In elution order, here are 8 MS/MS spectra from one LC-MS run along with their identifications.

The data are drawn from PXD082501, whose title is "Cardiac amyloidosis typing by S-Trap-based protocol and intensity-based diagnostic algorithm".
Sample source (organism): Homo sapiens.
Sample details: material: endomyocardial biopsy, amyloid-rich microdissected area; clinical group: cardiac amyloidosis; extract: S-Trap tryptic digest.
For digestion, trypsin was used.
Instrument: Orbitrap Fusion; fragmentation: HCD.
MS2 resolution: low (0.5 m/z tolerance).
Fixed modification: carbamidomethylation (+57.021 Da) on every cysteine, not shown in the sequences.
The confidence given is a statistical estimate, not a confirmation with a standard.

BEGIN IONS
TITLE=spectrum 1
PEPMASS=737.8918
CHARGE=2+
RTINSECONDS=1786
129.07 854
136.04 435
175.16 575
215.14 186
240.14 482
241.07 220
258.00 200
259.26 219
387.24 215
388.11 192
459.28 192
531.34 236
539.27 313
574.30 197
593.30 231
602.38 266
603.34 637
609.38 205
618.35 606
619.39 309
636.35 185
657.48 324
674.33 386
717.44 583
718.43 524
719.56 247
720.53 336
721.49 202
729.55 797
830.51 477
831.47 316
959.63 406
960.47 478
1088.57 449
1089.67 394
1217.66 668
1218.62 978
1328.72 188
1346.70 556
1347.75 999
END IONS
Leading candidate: KEEEELVSLKDR
Assignment confidence: near certain
Not ruled out: -
Interpreted peaks:
1217.66 → y_10
618.35 → y_5
717.44 → y_6
175.16 → y_1
1346.70 → y_11
240.14 → b_2-H2O
830.51 → y_7
1088.57 → y_9
959.63 → y_8
1089.67 → y_9 13C
674.33 → y_11(2+)
831.47 → y_7 13C
619.39 → y_5 13C
531.34 → y_4
593.30 → b_10(2+)
387.24 → b_3
609.38 → y_10(2+)
258.00 → b_2
1328.72 → y_11-H2O

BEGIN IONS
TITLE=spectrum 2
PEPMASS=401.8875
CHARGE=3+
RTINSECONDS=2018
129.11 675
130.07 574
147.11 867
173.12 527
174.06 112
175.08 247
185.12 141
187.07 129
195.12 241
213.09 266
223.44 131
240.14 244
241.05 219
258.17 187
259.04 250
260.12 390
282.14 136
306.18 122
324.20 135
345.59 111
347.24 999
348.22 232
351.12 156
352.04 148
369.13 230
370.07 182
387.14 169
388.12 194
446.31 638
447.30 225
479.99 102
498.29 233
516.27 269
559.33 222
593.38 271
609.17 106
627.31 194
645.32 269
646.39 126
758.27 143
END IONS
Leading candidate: KEEEELVSLK
Assignment confidence: near certain
Not ruled out: -
Interpreted peaks:
347.24 → y_3
147.11 → y_1
129.11 → y_1-H2O
446.31 → y_4
260.12 → y_2
516.27 → b_4
645.32 → b_5
240.14 → b_2-H2O
498.29 → b_4-H2O
447.30 → y_4 13C
559.33 → y_5
627.31 → b_5-H2O
258.17 → b_2
387.14 → b_3
758.27 → b_6
646.39 → b_5 13C

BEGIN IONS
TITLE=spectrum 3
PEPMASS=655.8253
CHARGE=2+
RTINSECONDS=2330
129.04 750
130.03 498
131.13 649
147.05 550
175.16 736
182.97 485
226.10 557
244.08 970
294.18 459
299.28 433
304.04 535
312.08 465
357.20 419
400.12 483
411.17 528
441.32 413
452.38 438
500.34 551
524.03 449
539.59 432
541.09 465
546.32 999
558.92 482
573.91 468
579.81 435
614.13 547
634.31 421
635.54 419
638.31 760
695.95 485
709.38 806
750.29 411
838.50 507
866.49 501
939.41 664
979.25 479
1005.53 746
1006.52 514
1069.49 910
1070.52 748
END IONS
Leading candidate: LQGM(+15.99)QQSDLFK
Assignment confidence: very likely
Not ruled out: -
Interpreted peaks:
1069.49 → y_9
129.04 → y_1-H2O
1070.52 → y_9 13C
147.05 → y_1
294.18 → y_2
299.28 → b_3

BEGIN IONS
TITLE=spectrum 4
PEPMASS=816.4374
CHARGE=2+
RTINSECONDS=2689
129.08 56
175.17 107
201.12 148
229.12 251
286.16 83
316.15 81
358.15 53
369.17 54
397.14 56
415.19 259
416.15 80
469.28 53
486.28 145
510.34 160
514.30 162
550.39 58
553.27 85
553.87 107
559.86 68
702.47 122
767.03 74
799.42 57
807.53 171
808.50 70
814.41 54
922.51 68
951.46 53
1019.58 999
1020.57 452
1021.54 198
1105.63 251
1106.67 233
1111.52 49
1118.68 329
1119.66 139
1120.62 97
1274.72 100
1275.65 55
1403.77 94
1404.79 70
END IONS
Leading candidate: VEEGVVPDKEYVLR
Assignment confidence: near certain
Not ruled out: -
Interpreted peaks:
1019.58 → y_8
1020.57 → y_8 13C
1118.68 → y_9
415.19 → b_4
229.12 → b_2
807.53 → y_6
514.30 → b_5
510.34 → y_8(2+)
201.12 → a_2
486.28 → a_5
1119.66 → y_9 13C
702.47 → y_12(2+)
175.17 → y_1
1274.72 → y_11
1403.77 → y_12
416.15 → b_4 13C
767.03 → y_13(2+)
808.50 → y_6 13C
1404.79 → y_12 13C
559.86 → y_9(2+)
922.51 → y_7
550.39 → y_4
397.14 → b_4-H2O
1275.65 → y_11 13C
369.17 → y_3-H2O
358.15 → b_3

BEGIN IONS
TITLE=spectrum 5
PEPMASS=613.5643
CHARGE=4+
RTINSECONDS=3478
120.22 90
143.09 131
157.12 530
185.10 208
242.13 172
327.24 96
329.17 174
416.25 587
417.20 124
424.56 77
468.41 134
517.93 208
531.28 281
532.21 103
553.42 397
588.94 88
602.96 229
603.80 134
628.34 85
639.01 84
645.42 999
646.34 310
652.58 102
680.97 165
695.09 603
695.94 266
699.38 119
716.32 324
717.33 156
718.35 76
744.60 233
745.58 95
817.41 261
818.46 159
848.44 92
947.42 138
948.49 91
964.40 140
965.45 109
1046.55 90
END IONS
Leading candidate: VGLVEWHPTAANILFSAGYDYK
Assignment confidence: very likely
Not ruled out: -
Interpreted peaks:
645.42 → y_5
695.09 → b_13(2+)
157.12 → b_2
716.32 → y_6
646.34 → y_5 13C
242.13 → a_3
717.33 → y_6 13C
699.38 → y_6-NH3
120.22 → immonium F
1046.55 → y_9-NH3
588.94 → y_10(2+)
628.34 → y_5-NH3

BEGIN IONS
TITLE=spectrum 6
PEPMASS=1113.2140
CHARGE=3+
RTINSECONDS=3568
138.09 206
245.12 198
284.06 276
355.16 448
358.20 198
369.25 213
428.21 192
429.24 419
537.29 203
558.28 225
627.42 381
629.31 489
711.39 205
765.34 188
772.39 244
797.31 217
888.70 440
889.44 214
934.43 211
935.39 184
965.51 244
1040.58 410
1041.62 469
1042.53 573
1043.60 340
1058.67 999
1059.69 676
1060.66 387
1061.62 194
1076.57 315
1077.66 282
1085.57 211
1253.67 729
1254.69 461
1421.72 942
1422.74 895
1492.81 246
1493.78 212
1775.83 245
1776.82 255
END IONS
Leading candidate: AEPM(+15.99)LAPAPAPAEATGAPGEAPAPAAELGESAPSPK
Assignment confidence: very likely
Not ruled out: -
Interpreted peaks:
1421.72 → y_15
1422.74 → y_15 13C
1253.67 → y_13
629.31 → b_6
1254.69 → y_13 13C
888.70 → y_19(2+)
627.42 → y_13(2+)
1776.82 → y_19 13C
1492.81 → y_16
1775.83 → y_19
772.39 → y_8
965.51 → b_10
558.28 → b_5
797.31 → b_8
1493.78 → y_16 13C
1085.57 → y_11
711.39 → y_15(2+)
358.20 → y_7(2+)
428.21 → y_4

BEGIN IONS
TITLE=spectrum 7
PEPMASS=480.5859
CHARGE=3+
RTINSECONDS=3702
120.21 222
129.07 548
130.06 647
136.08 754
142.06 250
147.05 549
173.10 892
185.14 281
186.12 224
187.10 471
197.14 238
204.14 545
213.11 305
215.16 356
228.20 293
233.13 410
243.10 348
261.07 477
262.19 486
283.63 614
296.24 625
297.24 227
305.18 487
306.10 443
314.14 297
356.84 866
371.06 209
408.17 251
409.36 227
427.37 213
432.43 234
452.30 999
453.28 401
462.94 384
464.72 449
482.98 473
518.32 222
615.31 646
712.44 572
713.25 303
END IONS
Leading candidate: LTVLEGDPYFTGK
Assignment confidence: near certain
Not ruled out: -
Interpreted peaks:
452.30 → y_4
356.84 → y_6(2+)
136.08 → immonium Y
615.31 → y_5
296.24 → b_3-H2O
712.44 → y_6
147.05 → y_1
129.07 → y_1-H2O
204.14 → y_2
305.18 → y_3
187.10 → a_2
453.28 → y_4 13C
215.16 → b_2
713.25 → y_6 13C
314.14 → b_3
197.14 → b_2-H2O
120.21 → immonium F
427.37 → b_4

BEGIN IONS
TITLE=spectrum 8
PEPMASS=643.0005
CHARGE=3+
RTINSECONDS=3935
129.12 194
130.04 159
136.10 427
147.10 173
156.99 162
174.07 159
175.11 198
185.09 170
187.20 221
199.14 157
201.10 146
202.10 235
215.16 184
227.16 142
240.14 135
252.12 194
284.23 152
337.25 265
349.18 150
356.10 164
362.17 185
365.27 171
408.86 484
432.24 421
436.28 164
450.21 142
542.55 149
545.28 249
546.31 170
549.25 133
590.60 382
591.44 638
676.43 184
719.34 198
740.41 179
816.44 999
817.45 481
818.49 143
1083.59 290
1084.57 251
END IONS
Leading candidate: NSFTIPSPPGIPEEVGTGK
Assignment confidence: near certain
Not ruled out: -
Interpreted peaks:
816.44 → y_8
408.86 → y_8(2+)
817.45 → y_8 13C
432.24 → b_4-H2O
590.60 → y_12(2+)
1083.59 → y_11
1084.57 → y_11 13C
545.28 → b_5-H2O
202.10 → b_2
187.20 → y_2-NH3
719.34 → y_7
175.11 → b_3(2+)
129.12 → y_1-H2O
362.17 → y_4
147.10 → y_1
185.09 → b_2-NH3
174.07 → a_2
349.18 → b_3
542.55 → y_11(2+)
450.21 → b_4